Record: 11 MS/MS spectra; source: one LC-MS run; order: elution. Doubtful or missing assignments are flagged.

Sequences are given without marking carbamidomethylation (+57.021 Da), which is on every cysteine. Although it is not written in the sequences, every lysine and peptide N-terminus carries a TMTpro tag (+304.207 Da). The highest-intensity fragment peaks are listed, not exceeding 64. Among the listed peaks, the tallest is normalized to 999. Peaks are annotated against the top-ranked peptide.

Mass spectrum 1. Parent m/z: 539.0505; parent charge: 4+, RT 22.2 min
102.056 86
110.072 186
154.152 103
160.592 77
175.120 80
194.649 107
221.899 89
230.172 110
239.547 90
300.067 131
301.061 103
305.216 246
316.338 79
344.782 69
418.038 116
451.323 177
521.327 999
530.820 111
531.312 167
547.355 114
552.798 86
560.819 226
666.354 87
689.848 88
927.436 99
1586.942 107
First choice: unassigned

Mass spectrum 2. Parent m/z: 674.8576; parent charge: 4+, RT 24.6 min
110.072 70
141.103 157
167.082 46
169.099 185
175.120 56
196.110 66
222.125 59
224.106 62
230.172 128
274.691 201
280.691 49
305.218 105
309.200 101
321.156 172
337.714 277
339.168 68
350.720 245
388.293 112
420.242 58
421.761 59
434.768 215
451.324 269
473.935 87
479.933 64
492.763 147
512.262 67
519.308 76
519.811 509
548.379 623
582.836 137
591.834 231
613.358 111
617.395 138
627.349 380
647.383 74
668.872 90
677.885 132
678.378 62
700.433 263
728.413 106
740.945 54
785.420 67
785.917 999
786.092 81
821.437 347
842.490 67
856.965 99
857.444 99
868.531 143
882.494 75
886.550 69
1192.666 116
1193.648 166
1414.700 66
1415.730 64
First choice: unidentified

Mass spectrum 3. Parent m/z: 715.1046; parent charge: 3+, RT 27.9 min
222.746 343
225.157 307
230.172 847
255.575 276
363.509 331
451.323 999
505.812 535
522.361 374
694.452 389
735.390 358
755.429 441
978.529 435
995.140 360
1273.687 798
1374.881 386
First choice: unknown

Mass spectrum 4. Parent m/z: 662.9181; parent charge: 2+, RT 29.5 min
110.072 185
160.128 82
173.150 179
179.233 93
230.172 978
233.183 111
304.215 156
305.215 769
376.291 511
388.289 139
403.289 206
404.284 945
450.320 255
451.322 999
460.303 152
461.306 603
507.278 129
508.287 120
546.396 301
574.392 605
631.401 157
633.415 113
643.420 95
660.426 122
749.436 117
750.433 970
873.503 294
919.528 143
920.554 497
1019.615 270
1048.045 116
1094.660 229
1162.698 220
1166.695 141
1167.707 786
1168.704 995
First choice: unknown

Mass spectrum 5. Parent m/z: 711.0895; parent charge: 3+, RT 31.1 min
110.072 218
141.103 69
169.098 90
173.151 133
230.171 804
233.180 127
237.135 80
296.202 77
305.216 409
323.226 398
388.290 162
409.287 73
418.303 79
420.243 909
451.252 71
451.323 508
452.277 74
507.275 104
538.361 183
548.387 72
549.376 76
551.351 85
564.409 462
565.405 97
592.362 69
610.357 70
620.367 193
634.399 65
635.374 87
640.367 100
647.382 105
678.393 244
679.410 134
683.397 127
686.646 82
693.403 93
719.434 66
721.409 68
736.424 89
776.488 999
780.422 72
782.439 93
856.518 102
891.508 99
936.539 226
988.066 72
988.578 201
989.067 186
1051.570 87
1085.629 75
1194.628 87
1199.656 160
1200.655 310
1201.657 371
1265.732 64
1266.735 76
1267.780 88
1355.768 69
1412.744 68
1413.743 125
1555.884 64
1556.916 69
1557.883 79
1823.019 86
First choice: unassigned

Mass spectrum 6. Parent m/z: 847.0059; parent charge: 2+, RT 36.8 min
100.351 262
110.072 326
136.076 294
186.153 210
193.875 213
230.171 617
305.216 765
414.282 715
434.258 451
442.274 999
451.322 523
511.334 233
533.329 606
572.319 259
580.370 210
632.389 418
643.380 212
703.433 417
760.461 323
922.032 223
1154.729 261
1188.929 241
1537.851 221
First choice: none found

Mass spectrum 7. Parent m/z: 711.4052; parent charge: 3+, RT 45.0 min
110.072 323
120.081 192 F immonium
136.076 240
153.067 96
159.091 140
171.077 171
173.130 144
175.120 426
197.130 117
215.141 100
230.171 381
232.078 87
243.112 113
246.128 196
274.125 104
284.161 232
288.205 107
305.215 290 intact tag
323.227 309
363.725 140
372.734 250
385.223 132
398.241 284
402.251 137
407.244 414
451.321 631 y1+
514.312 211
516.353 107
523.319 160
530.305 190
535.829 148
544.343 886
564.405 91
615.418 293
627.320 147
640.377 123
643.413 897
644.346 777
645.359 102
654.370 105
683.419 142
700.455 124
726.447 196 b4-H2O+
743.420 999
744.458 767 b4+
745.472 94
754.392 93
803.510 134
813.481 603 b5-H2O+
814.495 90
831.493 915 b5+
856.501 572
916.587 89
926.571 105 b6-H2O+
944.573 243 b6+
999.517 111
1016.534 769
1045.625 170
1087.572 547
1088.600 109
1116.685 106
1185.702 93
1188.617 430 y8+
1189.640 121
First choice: QTPLSLSTPASFM[Oxidation]K
P(correct): 50%
Other contenders: none

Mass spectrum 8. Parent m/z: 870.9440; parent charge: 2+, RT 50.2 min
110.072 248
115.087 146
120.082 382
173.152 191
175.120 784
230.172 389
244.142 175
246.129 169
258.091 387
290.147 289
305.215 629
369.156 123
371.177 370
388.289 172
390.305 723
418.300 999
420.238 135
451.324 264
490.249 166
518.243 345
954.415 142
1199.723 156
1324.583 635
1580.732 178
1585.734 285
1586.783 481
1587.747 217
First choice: unassigned

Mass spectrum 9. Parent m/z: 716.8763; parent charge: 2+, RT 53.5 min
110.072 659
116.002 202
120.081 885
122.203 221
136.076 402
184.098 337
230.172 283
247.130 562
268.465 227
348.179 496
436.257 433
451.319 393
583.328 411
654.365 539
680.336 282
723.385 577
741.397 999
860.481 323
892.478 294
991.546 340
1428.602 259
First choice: unidentified

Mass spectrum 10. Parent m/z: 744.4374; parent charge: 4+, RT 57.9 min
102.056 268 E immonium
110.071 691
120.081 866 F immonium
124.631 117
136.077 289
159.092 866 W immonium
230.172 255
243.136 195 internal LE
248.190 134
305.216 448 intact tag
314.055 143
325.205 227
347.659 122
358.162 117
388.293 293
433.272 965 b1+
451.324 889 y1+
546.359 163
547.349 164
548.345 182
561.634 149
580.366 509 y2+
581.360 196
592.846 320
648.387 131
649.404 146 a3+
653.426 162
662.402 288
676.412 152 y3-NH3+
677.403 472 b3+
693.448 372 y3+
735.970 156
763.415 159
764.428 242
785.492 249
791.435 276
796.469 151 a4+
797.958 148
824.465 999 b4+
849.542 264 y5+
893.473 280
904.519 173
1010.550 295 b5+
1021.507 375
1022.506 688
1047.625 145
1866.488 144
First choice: QPFFWLENKDVIGVLEK
P(correct): 98%
Other contenders: none

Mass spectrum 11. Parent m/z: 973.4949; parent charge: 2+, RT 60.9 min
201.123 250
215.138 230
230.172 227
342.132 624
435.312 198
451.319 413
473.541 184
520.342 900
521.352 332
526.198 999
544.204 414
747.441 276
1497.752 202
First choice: no reliable match

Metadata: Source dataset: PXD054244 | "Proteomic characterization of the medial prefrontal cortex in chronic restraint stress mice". organism=Mus musculus. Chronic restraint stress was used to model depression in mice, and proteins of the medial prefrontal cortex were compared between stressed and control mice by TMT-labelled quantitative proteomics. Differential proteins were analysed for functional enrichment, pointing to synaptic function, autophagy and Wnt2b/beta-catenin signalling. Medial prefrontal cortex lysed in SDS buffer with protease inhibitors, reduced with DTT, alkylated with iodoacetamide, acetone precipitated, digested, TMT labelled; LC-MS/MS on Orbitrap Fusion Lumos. Sample conditions: material: medial prefrontal cortex. Proteins were proteolysed with trypsin. MS instrument: Orbitrap Fusion Lumos.